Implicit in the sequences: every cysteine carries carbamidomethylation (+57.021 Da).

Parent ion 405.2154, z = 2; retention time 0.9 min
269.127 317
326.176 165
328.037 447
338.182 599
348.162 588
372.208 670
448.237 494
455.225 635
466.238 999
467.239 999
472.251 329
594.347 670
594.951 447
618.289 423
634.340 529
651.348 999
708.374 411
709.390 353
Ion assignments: y2 = 338.182; y3 = 466.238; y5 = 651.348; y6 = 708.374; b5 = 472.251; y5-NH3 = 634.340; b5-NH3 = 455.225; b6-NH3 = 618.289
Rank 1: TGGKQYR, probability 0.99
Elemental formula: C34H56N12O11
Mass error: -3.6 ppm
Bond coverage: 4 of 6
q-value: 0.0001
Neutral mass: 808.416 Da

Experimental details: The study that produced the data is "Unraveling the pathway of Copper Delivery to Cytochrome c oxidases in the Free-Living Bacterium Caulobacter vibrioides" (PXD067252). The sample was sourced from Caulobacter vibrioides NA1000. Experimental condition: strain: NA1000; material: whole cells. Digestion protease: trypsin. Acquisition was done on timsTOF Pro.